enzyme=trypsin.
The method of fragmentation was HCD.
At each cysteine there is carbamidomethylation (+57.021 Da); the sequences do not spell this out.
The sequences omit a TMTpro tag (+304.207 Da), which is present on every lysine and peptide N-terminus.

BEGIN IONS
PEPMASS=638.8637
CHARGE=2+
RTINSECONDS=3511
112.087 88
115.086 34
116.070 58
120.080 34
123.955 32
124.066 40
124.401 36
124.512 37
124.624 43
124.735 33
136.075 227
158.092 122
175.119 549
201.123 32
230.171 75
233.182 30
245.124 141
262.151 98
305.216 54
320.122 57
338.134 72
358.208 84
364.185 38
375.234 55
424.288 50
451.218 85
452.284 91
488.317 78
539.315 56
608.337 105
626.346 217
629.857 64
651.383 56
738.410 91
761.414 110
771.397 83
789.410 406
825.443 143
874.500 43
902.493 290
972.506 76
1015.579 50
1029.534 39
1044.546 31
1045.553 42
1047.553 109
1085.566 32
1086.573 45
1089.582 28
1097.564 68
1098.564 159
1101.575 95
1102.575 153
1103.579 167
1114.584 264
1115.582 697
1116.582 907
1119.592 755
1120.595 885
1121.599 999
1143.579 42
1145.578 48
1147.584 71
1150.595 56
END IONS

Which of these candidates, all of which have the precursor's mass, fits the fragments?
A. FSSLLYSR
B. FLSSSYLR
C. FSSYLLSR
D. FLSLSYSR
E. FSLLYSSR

Which one? C, FSSYLLSR. Compare the matched b and y ions: 9 for A, 3 for B, 13 for C, 5 for D and 7 for E.

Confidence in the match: very high
Matched peaks:
- imm. R-NH3, 112.087
- imm. F, 120.080
- imm. Y, 136.075
- y1-NH3, 158.092
- y1, 175.119
- y2-NH3, 245.124
- y2, 262.151
- whole tag, 305.216
- internal SSY-H2O, 320.122
- internal SSY, 338.134
- y3-NH3, 358.208
- internal SYL, 364.185
- y3, 375.234
- a1, 424.288
- internal SSYL, 451.218
- b1, 452.284
- y4, 488.317
- b2, 539.315
- b3-H2O, 608.337
- b3, 626.346
- parent-H2O++, 629.857
- y5, 651.383
- y6, 738.410
- a4, 761.414
- b4-H2O, 771.397
- b4, 789.410
- y7, 825.443
- a5, 874.500
- b5, 902.493
- b6, 1015.579